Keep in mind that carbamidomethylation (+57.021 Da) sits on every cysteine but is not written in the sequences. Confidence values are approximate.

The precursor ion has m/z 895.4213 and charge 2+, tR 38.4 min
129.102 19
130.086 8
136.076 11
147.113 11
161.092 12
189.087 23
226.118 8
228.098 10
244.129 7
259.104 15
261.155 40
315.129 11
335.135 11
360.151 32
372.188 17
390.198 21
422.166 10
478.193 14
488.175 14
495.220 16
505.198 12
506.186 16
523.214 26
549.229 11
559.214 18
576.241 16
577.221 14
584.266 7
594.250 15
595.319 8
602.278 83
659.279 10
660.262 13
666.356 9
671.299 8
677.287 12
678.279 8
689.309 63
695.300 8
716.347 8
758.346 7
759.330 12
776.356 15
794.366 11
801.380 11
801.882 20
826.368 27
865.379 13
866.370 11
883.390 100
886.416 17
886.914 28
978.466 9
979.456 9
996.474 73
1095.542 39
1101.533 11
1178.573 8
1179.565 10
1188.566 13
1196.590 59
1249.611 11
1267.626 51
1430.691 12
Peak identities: 147.113 = y1 +K, 261.155 = y2 +N, 390.198 = y3 +E, 602.278 = y5 +PD, 689.309 = y6 +S, 826.368 = y7 +H, 883.390 = y8 +G, 996.474 = y9 +I, 1095.542 = y10 +V, 1196.590 = y11 +T, 1267.626 = y12 +A, 1430.691 = y13 +Y, 801.380 = y15++ +GN, 189.087 = b2 +TS, 360.151 = b4 +GN, 523.214 = b5 +Y, 594.250 = b6 +A, 695.300 = b7 +T, 794.366 = b8 +V, 1101.533 = b11 +IGH, 1188.566 = b12 +S, 129.102 = y1-H2O, 130.086 = y1-NH3, 244.129 = y2-NH3, 372.188 = y3-H2O, 584.266 = y5-H2O, 671.299 = y6-H2O, 865.379 = y8-H2O, 866.370 = y8-NH3, 978.466 = y9-H2O, 979.456 = y9-NH3, 1178.573 = y11-H2O, 1179.565 = y11-NH3, 1249.611 = y12-H2O, 228.098 = b3-H2O, 506.186 = b5-NH3, 576.241 = b6-H2O, 577.221 = b6-NH3, 677.287 = b7-H2O, 678.279 = b7-NH3, 776.356 = b8-H2O, 161.092 = a2, 495.220 = a5, 886.416 = p-H2O++, 886.914 = p-NH3++, 259.104 = int SGN, 335.135 = int GNY, 422.166 = int SGNY, 136.076 = imm. Y, 801.882 = y15++ M+1
Ranking:
1. TSGNYATVIGHSPDENK [0.99]
Mods: none; Molecular formula: C75H116N22O29; Matched intensity: 88%; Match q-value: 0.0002; From protein: 60s ribosomal protein l2 l8 (A0A0F7SJP3); Protein positions: 128-144; Taxon: Phaffia rhodozyma

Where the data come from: Organism: Phaffia rhodozyma. Recorded for this sample: strain: CBS 6938; material: cells; time: 12 h culture; extract: K-ε-GG ubiquitin remnant peptide enrichment. Peptides were produced with trypsin as the protease. Setup: Q Exactive HF-X, HCD.